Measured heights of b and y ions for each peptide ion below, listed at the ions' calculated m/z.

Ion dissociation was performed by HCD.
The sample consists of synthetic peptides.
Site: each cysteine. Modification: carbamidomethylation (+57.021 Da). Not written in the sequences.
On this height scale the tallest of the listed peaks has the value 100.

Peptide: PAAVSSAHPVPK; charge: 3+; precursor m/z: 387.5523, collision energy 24
147.1128	14	y1
169.0972	42	b2
220.6470	7	y4++
240.1343	20	b3
244.1656	100	y2
289.1765	13	y5++
324.6950	2	y6++
339.2027	11	b4
343.2340	4	y3
361.1850	53	b8++
368.2110	6	y7++
409.7114	8	b9++
411.7271	40	y8++
426.2347	4	b5
440.2867	60	y4
459.2456	57	b10++
461.2613	34	y9++
496.7798	58	y10++
507.7720	2	b11++
513.2667	4	b6
532.2984	56	y11++
577.3456	11	y5
584.3038	11	b7
648.3828	6	y6
721.3628	10	b8
735.4148	14	y7
822.4468	53	y8
917.4839	3	b10
921.5153	8	y9

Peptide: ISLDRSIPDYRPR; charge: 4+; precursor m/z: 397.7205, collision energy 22
175.1190	1	y1
201.1234	3	b2
214.6400	1	y3++
268.4768	1	y6+++
272.1717	1	y2
296.1717	71	y4++
336.6874	1	b6++
387.2159	1	y9+++
402.2116	2	y6++
425.5582	1	y10+++
463.2529	17	y11+++
492.2635	100	y12+++
499.2693	1	b9++
502.2696	1	y8++
585.3355	1	b5
672.3675	1	b6
785.4516	2	b7

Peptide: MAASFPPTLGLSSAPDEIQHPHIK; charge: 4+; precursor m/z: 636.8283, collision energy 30
147.1128	13	y1
203.0849	31	b2
260.1969	3	y2
274.1220	12	b3
361.1540	3	b4
397.2558	5	y3
494.3085	53	y4
501.2800	4	y8++
508.2224	25	b5
605.2752	10	b6
607.3198	100	y10++
631.3674	15	y5
642.8384	26	y11++
679.6970	34	y19+++
686.3544	37	y12++
729.8704	61	y13++
759.4260	18	y6
786.4125	12	y14++
803.3756	14	b8
814.9232	49	y15++
871.4652	15	y16++
872.5101	9	y7
970.5154	10	y18++
973.4811	17	b10
1001.5527	4	y8
1019.0418	4	y19++
1213.6324	39	y10

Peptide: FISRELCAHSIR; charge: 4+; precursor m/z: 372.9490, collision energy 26
175.1190	2	y1
256.6506	6	y4++
261.1598	2	b2
288.2030	2	y2
292.1692	1	y5++
372.1845	2	y6++
372.1869	2	b9+++
373.7134	15	b6++
375.2350	12	y3
381.2014	1	y9+++
410.2120	100	y10+++
428.7265	1	y7++
447.9067	79	y11+++
493.2478	1	y8++
512.2939	6	y4
583.3311	2	y5
614.8144	4	y10++

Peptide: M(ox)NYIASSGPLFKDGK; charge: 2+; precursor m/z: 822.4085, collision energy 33
147.1128	8	y1
204.1343	20	y2
262.0856	56	b2
319.1612	16	y3
425.1489	100	b3
447.2562	22	y4
538.2330	9	b4
594.3246	18	y5
804.4614	13	y7
861.4828	18	y8
948.5149	20	y9
1035.5470	38	y10
1106.5841	69	y11
1219.6681	34	y12
1382.7314	7	y13